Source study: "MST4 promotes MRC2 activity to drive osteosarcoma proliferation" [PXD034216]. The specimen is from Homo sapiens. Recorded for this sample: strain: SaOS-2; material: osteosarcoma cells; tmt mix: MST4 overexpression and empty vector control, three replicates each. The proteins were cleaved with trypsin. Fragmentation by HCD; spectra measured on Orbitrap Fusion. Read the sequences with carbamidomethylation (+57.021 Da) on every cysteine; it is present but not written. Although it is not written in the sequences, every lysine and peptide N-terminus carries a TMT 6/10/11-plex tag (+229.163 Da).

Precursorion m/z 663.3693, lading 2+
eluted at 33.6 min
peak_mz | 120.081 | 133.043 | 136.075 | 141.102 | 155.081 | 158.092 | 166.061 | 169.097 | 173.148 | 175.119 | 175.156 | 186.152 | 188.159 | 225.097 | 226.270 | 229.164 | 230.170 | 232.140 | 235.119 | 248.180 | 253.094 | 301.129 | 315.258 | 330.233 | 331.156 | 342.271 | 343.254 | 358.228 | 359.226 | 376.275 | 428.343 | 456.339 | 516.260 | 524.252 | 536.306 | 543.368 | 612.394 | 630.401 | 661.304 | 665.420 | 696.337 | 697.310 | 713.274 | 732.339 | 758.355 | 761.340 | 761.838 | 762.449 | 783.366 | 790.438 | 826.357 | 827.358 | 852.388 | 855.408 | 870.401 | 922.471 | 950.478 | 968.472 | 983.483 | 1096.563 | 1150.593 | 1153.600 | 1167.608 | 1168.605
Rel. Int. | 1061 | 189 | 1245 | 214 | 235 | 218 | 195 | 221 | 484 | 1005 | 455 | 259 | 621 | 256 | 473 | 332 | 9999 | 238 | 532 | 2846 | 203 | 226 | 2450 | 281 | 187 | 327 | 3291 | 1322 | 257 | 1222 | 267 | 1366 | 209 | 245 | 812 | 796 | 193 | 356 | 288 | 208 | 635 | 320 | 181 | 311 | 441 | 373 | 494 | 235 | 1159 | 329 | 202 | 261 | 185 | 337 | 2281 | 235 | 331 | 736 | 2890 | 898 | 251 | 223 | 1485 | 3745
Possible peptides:
1. ILSSCCK, probability 99%
Modifications: only the fixed ones
Chemical formula: C50[13C]8H102N12[15N]2O16S2
Mass error: -0.6 ppm
Share of listed intensity explained: 53%
Bond coverage: 6 of 6
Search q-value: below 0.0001
Protein match: Syntaxin-binding protein 2 (STXBP2, Q15833)
Location: 40-46
Peak annotations: 133.043 immonium C(cam); 230.170 whole tag; 315.258 a_1; 343.254 b_1; 376.275 y_1; 428.343 a_2; 456.339 b_2; 536.306 y_2; 543.368 b_3; 612.394 b_4-H2O; 630.401 b_4; 696.337 y_3; 783.366 y_4; 790.438 b_5; 852.388 y_5-H2O; 870.401 y_5; 983.483 y_6